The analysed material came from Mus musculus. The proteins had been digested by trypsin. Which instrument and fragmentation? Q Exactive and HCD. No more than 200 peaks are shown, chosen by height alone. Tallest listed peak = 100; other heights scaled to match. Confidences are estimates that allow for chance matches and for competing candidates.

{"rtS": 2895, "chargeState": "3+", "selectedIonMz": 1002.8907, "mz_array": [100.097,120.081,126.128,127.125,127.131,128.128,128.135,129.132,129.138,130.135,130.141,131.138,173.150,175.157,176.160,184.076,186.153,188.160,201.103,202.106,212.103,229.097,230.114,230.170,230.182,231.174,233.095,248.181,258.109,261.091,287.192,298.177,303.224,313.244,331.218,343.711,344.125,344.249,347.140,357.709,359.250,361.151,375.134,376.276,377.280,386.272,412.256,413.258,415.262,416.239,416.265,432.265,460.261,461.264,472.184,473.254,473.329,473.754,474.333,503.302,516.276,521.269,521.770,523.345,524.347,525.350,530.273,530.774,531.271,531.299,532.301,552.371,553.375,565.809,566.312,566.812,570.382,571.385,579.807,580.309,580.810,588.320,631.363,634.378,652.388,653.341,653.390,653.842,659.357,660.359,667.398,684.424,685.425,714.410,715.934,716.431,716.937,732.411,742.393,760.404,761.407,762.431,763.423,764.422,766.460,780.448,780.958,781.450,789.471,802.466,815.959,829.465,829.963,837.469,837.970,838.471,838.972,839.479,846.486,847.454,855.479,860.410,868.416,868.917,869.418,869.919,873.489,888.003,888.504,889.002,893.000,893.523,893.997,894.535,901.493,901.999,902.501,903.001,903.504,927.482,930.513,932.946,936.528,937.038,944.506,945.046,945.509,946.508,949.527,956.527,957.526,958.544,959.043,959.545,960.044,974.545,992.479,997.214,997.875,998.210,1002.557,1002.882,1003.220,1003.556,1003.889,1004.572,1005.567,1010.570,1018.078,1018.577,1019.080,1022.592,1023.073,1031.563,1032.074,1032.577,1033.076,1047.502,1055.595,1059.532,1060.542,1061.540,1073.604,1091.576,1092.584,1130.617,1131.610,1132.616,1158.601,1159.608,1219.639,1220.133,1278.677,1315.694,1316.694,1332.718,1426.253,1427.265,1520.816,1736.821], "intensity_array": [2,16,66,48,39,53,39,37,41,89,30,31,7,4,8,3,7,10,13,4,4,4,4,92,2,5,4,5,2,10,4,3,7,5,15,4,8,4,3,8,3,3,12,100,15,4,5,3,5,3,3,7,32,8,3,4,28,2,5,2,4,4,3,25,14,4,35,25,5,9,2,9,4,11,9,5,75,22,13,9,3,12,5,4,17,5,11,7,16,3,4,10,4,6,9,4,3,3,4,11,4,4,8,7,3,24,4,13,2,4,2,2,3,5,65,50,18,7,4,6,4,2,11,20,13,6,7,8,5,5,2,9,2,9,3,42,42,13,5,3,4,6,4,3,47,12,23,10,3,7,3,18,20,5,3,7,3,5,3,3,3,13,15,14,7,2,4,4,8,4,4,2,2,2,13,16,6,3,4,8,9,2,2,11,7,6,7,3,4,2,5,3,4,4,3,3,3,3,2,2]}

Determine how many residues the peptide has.
Length: 21 residues.

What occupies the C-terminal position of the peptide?
K, that is, lysine.

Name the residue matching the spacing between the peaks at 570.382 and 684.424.
The gap is 114.042, which matches asparagine (N), residue mass 114.043.

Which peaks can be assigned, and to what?
120.081 immonium F | 126.128 reporter ion | 127.125 reporter ion | 127.131 reporter ion | 128.128 reporter ion | 128.135 reporter ion | 129.132 reporter ion | 129.138 reporter ion | 130.135 reporter ion | 130.141 reporter ion | 131.138 reporter ion | 212.103 internal-NP | 230.114 internal-GAT | 230.170 cleaved tag | 231.174 cleaved tag 13C | 233.095 internal-PM[Dioxidation]-CO | 258.109 internal-EAG | 261.091 internal-PM[Dioxidation] | 303.224 a_1 | 331.218 b_1 | 359.250 y_1-NH3 | 375.134 internal-PM[Dioxidation]N | 376.276 y_1 | 377.280 y_1 13C | 432.265 a_2 | 460.261 b_2 | 461.264 b_2 13C | 472.184 internal-PM[Dioxidation]NP | 473.329 y_2 | 474.333 y_2 13C | 503.302 a_3 | 531.299 b_3 | 532.301 b_3 13C | 552.371 y_3-H2O | 553.375 y_3-H2O 13C | 570.382 y_3 | 571.385 y_3 13C | 588.320 b_4 | 631.363 a_5 | 659.357 b_5 | 660.359 b_5 13C | 667.398 y_4-NH3 | 684.424 y_4 | 685.425 y_4 13C | 715.934 b_10++ | 716.431 b_10++ 13C | 716.937 b_10++ 13C2 | 732.411 a_6 | 742.393 b_6-H2O | 760.404 b_6 | 761.407 b_6 13C | 837.970 b_12++ | 838.471 b_12++ 13C | 838.972 b_12++ 13C2 | 839.479 b_12++ 13C3 | 847.454 y_5 | 855.479 b_7-H2O | 873.489 b_7 | 893.000 b_13-H2O++ | 901.999 b_13++ | 902.501 b_13++ 13C | 903.001 b_13++ 13C2 | 903.504 b_13++ 13C3 | 927.482 y_6-NH3 | 944.506 y_6 | 945.509 y_6 13C | 946.508 y_6 13C2 | 956.527 b_8-H2O | 957.526 b_8-H2O 13C | 958.544 b_14++ | 959.043 b_14++ 13C | 959.545 b_14++ 13C2 | 960.044 b_14++ 13C3 | 974.545 b_8 | 997.214 parent-NH3+++ | 1002.882 parent+++ | 1003.220 parent+++ 13C | 1003.556 parent+++ 13C2 | 1003.889 parent+++ 13C3 | 1023.073 b_15-H2O++ | 1032.074 b_15++ | 1032.577 b_15++ 13C | 1033.076 b_15++ 13C2 | 1055.595 b_9-H2O | 1073.604 b_9 | 1091.576 y_7 | 1092.584 y_7 13C | 1315.694 y_9-NH3 | 1316.694 y_9-NH3 13C | 1332.718 y_9

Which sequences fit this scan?
[TMT6plex]-TEAGATLTVK[TMT6plex]EDQIFPM[Dioxidation]NPPK[TMT6plex], probable, 90%

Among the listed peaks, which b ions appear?
b1, b2, b3, b4, b5, b6, b7, b8, b9, b10, b12, b13, b14 and b15.

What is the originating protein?
Myosin-2 (Myh2, G3UW82), residues 64 to 84.

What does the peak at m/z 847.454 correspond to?
At m/z 847.454: y_5, corresponding to the last 5 residues (MNPPK), charge 1+.